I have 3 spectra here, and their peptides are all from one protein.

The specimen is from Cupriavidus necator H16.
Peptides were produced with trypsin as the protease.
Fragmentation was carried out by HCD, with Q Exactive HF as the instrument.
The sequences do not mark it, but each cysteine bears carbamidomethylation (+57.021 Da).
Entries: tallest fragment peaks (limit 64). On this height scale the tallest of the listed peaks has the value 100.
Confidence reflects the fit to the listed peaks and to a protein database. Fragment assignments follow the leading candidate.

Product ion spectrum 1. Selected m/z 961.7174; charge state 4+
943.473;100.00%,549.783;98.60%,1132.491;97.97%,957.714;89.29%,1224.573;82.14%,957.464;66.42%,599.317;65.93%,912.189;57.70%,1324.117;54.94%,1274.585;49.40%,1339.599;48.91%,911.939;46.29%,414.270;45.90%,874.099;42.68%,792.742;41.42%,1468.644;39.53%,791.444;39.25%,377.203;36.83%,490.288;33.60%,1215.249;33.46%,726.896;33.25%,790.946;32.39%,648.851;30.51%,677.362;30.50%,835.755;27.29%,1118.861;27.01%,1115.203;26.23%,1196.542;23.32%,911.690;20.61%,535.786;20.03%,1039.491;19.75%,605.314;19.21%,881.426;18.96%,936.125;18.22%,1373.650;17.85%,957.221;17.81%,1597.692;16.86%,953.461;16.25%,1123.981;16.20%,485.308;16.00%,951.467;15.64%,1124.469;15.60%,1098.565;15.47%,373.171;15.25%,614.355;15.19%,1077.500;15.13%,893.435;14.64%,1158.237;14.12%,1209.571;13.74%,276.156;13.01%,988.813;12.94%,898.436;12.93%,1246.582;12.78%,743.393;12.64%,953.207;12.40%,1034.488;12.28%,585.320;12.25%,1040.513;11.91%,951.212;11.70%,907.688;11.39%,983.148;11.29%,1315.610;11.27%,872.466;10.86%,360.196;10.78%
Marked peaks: 276.156 [y2] | 377.203 [y3] | 490.288 [y4] | 605.314 [y5] | 881.426 [y7] | 1039.491 [y9] | 1224.573 [y11] | 1339.599 [y12] | 1468.644 [y13] | 1597.692 [y14] | 1132.491 [y20++] | 1196.542 [y21++] | 1274.585 [y23++] | 1324.117 [y24++] | 1373.650 [y25++] | 1034.488 [y28+++] | 1077.500 [y29+++] | 1115.203 [y30+++] | 1215.249 [y33+++] | 911.690 [y33++++] | 373.171 [b4] | 614.355 [b6] | 743.393 [b7] | 1098.565 [b10] | 549.783 [b10++] | 599.317 [b11++] | 648.851 [b12++] | 677.362 [b13++] | 726.896 [b14++] | 790.946 [b15++] | 792.742 [b22+++] | 835.755 [b23+++] | 874.099 [b24+++] | 1118.861 [b31+++] | 1123.981 [y20-NH3++] | 1315.610 [y24-NH3++] | 957.221 [parent-H2O++++] | 957.464 [parent-NH3++++] | 791.444 [b15++ 13C] | 911.939 [y33++++ 13C] | 912.189 [y33++++ 13C2] | 957.714 [parent-NH3++++ 13C]
Putative peptide: TVGDKLEAFHVVGVKPGFNNHEEN(deam)GQSAFEDITEK, probability 0.99

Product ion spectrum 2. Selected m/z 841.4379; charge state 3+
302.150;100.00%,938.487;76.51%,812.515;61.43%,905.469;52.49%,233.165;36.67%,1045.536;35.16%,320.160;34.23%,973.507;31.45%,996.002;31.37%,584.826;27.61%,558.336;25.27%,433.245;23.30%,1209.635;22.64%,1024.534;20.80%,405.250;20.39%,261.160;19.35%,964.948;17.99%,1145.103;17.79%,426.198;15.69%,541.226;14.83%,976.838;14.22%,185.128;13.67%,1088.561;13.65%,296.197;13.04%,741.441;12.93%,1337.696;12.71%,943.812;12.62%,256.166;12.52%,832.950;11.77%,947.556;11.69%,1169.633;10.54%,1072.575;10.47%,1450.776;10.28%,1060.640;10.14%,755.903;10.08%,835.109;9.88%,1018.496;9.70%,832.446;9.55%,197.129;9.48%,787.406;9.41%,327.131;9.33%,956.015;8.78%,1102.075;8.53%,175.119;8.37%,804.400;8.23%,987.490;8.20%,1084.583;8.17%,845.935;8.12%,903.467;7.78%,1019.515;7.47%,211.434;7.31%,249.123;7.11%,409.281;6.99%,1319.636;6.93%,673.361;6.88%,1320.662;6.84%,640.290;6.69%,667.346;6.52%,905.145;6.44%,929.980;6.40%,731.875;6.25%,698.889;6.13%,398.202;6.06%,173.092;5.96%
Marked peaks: 175.119 [y1] | 558.336 [y5] | 673.361 [y6] | 787.406 [y7] | 973.507 [y9] | 1072.575 [y10] | 1209.635 [y11] | 1337.696 [y12] | 1450.776 [y13] | 832.446 [y15++] | 938.487 [y17++] | 996.002 [y18++] | 1045.536 [y19++] | 1102.075 [y20++] | 173.092 [b2] | 320.160 [b3] | 433.245 [b4] | 1320.662 [y12-NH3] | 929.980 [y17-NH3++] | 987.490 [y18-NH3++] | 302.150 [b3-H2O] | 405.250 [a4] | 233.165 [FI-CO internal] | 249.123 [TF internal] | 261.160 [FI internal] | 327.131 [PDN internal] | 426.198 [PDNV internal] | 832.950 [y15++ 13C]
Putative peptide: ATFIVDPDNVIQHVSVNN(deam)LNVGR, probability 0.95

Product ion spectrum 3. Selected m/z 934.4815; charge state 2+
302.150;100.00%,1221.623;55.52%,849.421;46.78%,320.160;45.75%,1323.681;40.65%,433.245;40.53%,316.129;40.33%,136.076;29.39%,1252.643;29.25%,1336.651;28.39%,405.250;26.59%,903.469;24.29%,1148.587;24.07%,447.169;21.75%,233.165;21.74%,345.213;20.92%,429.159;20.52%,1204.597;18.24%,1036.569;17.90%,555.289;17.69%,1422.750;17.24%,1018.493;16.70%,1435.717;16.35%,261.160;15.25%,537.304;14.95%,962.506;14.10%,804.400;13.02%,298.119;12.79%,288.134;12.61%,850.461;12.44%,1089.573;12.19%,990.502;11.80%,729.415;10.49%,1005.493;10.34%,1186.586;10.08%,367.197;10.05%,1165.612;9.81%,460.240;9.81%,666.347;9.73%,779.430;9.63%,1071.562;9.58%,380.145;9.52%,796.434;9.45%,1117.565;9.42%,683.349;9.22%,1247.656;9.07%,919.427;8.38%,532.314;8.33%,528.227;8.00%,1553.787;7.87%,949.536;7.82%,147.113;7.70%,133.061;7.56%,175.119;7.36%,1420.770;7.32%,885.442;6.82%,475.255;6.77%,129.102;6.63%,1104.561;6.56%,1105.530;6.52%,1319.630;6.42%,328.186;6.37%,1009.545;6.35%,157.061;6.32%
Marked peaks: 133.061 [y1] | 555.289 [y5] | 683.349 [y6] | 796.434 [y7] | 1009.545 [y9] | 1221.623 [y11] | 1336.651 [y12] | 1435.717 [y13] | 320.160 [b3] | 433.245 [b4] | 532.314 [b5] | 1204.597 [y11-NH3] | 1319.630 [y12-NH3] | 302.150 [b3-H2O] | 405.250 [a4] | 328.186 [IVD internal] | 475.255 [FIVD internal]
Putative peptide: ATFIVDPDNVIQHVSVN, probability 0.99

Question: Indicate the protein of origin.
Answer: Alkyl hydroperoxide reductase C (H16_A1460, Q0KBM6).

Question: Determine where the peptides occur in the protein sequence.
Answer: TVGDKLEAFHVVGVKPGFNNHEENGQSAFEDITEK (3-37), ATFIVDPDNVIQHVSVN (131-147), ATFIVDPDNVIQHVSVNNLNVGR (131-153).

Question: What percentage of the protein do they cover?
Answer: Of 182 residues, they cover 58 (32%).